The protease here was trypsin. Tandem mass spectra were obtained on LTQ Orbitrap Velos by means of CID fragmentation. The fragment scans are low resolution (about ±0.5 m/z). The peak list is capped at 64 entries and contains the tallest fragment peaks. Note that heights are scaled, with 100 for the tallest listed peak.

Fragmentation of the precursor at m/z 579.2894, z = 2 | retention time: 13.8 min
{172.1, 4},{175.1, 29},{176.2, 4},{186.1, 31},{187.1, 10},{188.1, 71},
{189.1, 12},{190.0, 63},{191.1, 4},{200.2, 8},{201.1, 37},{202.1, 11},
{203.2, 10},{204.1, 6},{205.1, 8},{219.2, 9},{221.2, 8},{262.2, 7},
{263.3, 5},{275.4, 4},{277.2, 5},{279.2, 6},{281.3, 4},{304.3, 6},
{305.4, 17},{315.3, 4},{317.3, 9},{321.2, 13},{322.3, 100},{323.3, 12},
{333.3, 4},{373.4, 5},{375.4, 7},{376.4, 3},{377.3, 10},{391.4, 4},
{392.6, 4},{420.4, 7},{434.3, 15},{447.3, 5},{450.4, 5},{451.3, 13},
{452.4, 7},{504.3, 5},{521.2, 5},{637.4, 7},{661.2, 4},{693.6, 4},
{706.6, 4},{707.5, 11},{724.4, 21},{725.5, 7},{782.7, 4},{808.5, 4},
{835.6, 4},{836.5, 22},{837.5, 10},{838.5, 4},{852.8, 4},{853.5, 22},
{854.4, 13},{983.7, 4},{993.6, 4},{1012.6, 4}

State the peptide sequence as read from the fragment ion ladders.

Precursor neutral mass is 1156.564 Da (m/z 579.2894, charge state 2+).

y ladder, read from the C-terminal end, beginning with water plus a proton (19.018):
y1 175.1: +156.1 = R
y2 322.3: +147.2 = F
y3 451.3: +129.0 = E
y? 637.4: +186.1 = maybe W, or A + D, or E + G, or S + V; order not shown
y? 724.4: +87.0 = S
How far from the last y ion to MH+? 433.2 = E with the terminal +304.21

Beginning at a proton (1.007), read the b ions from the N-terminus:
b1 434.3: +433.3 = E with the terminal +304.21
b? 707.5: +273.2 = maybe C(+57.02) + L/I, or S + W; order not shown
b? 836.5: +129.0 = E
Taking water and the last b ion from MH+ leaves 303.1 = maybe F + R, or M(+15.99) + R; order not shown

From these steps alone: (+304.21)-ES<gap 186.1>EFR.

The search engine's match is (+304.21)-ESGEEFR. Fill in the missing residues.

186.1 = GE (calculated 186.064)
Total: 1156.567 Da calculated, 1156.564 Da from the precursor.

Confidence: strong
Peak identities: 175.1 = y1, 322.3 = y2, 451.3 = y3, 637.4 = y5, 724.4 = y6, 434.3 = b1, 707.5 = b4, 836.5 = b5, 304.3 = y2-H2O, 808.5 = a5, 725.5 = y6 M+1, 837.5 = b5 M+1